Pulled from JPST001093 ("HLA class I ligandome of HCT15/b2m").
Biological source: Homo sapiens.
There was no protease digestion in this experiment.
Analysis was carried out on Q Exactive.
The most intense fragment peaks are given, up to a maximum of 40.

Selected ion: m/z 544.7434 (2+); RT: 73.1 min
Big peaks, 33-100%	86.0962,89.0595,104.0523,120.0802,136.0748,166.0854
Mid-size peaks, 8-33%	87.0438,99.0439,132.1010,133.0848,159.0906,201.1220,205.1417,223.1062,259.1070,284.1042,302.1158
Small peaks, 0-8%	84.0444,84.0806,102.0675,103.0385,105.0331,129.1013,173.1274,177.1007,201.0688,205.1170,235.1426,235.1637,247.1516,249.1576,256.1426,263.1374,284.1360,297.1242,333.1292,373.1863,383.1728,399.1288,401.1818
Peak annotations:
ion	m/z
imm. L/I	86.0962
imm. M	104.0523
imm. F	120.0802
imm. Y	136.0748
y1	166.0854
int. TV-28	173.1274
int. PC	201.0688
int. TV	201.1220
a2	249.1576
int. PCT-18	284.1042
y2	297.1242
int. PCT	302.1158
Possible sequences:
1. LYDPCTVMF (prob. 0.75)
2. anything else (prob. 0.25)
Observed mass: 1087.472 Da